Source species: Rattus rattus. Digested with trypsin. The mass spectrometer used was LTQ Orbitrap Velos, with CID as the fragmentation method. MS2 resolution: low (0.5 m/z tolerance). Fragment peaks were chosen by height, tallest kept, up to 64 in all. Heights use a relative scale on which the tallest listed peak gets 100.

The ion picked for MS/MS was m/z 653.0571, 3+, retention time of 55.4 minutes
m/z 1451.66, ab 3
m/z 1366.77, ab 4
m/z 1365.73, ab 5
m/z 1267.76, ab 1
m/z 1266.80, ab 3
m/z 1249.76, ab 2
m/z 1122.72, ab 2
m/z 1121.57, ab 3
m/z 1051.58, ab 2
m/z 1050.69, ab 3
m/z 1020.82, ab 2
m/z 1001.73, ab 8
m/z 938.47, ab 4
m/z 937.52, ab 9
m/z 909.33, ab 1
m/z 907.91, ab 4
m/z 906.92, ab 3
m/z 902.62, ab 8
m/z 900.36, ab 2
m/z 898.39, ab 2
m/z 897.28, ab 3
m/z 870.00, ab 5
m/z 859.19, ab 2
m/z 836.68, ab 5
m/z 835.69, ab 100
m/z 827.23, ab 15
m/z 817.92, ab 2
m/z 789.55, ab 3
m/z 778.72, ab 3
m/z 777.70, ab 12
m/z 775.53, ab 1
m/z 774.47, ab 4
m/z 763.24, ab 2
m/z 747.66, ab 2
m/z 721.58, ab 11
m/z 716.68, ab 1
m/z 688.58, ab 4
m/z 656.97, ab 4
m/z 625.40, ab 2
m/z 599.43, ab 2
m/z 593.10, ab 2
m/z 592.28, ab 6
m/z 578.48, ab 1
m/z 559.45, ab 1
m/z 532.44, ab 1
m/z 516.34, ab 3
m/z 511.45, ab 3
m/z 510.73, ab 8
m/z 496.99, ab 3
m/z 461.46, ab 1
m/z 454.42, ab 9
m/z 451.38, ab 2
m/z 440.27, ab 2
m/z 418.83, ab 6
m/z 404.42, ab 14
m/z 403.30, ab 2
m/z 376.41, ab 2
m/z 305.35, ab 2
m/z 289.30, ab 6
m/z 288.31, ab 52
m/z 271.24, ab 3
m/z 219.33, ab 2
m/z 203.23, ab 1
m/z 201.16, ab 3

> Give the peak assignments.
y(2)-NH3 271.24
y(2) 288.31
a(1) 376.41
b(1) 404.42
b(2)(2+) 418.83
b(3)(2+) 454.42
y(4) 516.34
b(6)(2+) 656.97
b(7)(2+) 721.58
y(6) 774.47
y(6) 13C 775.53
y(10)(2+) 777.70
b(9)-NH3(2+) 827.23
b(9)(2+) 835.69
b(2) 836.68
y(7) 937.52
y(7) 13C 938.47
b(4) 1020.82
y(8) 1050.69
y(8) 13C 1051.58
y(9) 1121.57
y(9) 13C 1122.72

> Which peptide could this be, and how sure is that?
(itraq8)-VK(itraq8)ALYEELDLR (confident)

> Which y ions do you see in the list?
y2, y4, y6, y7, y8, y9 and y10.

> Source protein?
Farnesyl pyrophosphate synthase (Fdps, P05369, Rattus norvegicus), residues 301 to 311 (shared; other genes: 1).